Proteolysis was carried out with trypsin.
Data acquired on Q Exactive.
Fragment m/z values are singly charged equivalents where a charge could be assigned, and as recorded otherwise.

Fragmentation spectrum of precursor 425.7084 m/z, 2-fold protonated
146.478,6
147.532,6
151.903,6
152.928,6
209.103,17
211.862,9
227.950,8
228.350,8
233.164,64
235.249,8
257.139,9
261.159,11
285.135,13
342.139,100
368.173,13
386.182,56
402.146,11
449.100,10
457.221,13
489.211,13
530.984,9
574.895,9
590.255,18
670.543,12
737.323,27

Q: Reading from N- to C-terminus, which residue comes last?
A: D (aspartate).

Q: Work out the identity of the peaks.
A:
342.139 y3
489.211 y4
590.255 y5
737.323 y6
261.159 b2
233.164 a2
209.103 internal HA
257.139 internal FH-CO
285.135 internal FH
368.173 internal TFH-H2O
386.182 internal TFH
457.221 internal TFHA

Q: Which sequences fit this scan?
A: LFTFHAD
Match confidence: 98%
Competing matches: none